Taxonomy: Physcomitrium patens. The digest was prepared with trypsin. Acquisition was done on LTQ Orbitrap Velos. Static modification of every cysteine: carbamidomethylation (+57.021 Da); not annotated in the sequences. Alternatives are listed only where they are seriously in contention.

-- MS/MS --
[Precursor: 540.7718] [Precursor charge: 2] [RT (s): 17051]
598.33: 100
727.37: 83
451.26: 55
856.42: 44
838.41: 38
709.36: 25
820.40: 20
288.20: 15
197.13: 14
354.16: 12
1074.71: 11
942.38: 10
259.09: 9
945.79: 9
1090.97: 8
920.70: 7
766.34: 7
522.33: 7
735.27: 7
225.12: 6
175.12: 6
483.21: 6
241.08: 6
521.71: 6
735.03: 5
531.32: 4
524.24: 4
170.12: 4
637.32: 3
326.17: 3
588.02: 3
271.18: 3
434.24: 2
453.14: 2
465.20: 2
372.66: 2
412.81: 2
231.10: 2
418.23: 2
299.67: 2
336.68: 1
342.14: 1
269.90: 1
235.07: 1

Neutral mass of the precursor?
Applying (m/z − 1.00728) × 2 yields 1079.529 Da.

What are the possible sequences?
(pyro)-QLEEFYLR
Match probability: 99%
Other candidates: none in contention

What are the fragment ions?
y4 at 598.33; y5 at 727.37; y3 at 451.26; y6 at 856.42; y6-18 at 838.41; y5-18 at 709.36; y2 at 288.20; a2 at 197.13; b3 at 354.16; internal-EE at 259.09; b2 at 225.12; y1 at 175.12; b4 at 483.21; internal-EE-18 at 241.08; a3 at 326.17; y2-17 at 271.18; y3-17 at 434.24; b4-18 at 465.20; y4^2 at 299.67